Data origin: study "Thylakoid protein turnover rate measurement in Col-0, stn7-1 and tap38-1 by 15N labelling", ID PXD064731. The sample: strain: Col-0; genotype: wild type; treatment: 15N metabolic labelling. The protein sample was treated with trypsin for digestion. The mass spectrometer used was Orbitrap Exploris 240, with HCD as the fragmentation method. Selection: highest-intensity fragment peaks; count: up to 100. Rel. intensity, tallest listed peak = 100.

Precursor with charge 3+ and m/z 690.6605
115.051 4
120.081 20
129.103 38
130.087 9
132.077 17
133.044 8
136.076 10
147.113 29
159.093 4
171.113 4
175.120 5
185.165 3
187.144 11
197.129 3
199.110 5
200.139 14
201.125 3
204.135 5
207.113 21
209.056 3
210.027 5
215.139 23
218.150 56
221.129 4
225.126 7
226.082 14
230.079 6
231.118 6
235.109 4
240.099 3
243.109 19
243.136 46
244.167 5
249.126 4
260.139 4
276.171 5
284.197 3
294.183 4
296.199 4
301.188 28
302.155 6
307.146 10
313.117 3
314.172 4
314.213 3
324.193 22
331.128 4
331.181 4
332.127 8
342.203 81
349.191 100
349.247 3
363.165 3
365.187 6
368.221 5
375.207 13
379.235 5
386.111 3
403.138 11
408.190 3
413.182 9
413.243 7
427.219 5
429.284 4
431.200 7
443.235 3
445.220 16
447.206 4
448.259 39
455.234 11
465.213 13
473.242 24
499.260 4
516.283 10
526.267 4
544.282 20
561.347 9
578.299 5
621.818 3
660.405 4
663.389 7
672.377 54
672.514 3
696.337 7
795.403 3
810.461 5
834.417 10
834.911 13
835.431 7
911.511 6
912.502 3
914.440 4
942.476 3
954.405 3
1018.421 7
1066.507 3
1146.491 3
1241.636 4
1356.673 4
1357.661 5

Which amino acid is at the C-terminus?
Lysine (K)

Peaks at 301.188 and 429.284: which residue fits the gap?
The gap comes to 128.096. The residue that fits is lysine (K), residue mass 128.095.

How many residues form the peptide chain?
Its length is 19 residues.

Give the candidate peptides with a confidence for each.
NQC[Carbamidomethyl]PTIDGGSETFSFKPGK (99%)

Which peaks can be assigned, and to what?
147.113 (y1), 204.135 (y2), 301.188 (y3), 429.284 (y4), 663.389 (y6), 810.461 (y7), 911.511 (y8), 1241.636 (y12), 834.417 (y16^2), 914.440 (y17^2), 243.109 (b2), 403.138 (b3), 129.103 (y1-H2O), 130.087 (y1-NH3), 226.082 (b2-NH3), 386.111 (b3-NH3), 120.081 (immonium F), 133.044 (immonium C(cam)), 834.911 (y16^2+i)